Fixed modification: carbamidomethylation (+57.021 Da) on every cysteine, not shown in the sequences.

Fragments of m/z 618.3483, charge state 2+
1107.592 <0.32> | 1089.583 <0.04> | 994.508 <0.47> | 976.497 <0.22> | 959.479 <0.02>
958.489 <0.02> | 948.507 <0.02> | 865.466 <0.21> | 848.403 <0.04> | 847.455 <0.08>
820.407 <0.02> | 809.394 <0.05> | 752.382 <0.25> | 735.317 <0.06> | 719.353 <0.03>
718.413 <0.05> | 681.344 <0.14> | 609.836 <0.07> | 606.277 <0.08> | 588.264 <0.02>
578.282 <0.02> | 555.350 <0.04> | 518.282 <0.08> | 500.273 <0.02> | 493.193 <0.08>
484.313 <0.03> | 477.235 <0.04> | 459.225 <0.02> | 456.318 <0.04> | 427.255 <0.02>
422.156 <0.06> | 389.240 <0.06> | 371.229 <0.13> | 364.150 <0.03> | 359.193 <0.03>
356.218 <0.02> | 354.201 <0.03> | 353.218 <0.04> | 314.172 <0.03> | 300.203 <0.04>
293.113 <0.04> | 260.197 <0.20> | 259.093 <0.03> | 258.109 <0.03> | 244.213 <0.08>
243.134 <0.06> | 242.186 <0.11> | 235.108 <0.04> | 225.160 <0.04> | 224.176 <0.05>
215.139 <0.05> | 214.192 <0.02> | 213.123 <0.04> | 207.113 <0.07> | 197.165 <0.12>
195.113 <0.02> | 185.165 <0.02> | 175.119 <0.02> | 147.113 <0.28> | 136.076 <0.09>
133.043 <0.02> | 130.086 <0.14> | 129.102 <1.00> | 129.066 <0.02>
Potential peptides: {"KLEIAYEEIK": "99%"}
Formula: C57H94N12O18 | Theoretical neutral mass: 1234.6809 Da | Mass error: +0.9 ppm | Bond coverage: 9 of 9 | Protein match: Malate dehydrogenase (EHI_030810, A0A8U0WPY4) | Protein positions: 339-348 | Organism: Entamoeba histolytica
Matched peaks:
y1-H2O: 129.102
y8: 994.508
y9: 1107.592
y1: 147.113
y6: 752.382
b8: 976.497
y7: 865.466
y2: 260.197
y5: 681.344
y1-NH3: 130.086
b3: 371.229
b2: 242.186
immonium Y: 136.076
y4: 518.282
b7: 847.455
int. AYEE: 493.193
int. AY-CO: 207.113
precursor-NH3(2+): 609.836
int. YEE: 422.156
y3: 389.240
int. LE: 243.134
b2-H2O: 224.176
b6: 718.413
int. LE-CO: 215.139
b2-NH3: 225.160
b3-H2O: 353.218
b9: 1089.583
b5: 555.350
int. EIAY: 477.235
int. AY: 235.108
int. YE: 293.113
a4: 456.318
b4: 484.313
b3-NH3: 354.201
int. EE: 259.093
int. EIA: 314.172
int. AYE: 364.150
a8: 948.507
a2: 214.192
b8-H2O: 958.489
b8-NH3: 959.479
int. LEI: 356.218
int. LEIA: 427.255
y4-H2O: 500.273

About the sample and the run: Biological source: Entamoeba histolytica HM-1:IMSS. Sample conditions: strain: HM-1:IMSS; material: trophozoites; genotype: HA-EhRacM overexpression; treatment: DSP crosslinking; medium: BIS medium; extract: anti-HA co-immunoprecipitation eluate. Proteolysis was carried out with trypsin. Acquired on Orbitrap Fusion Lumos.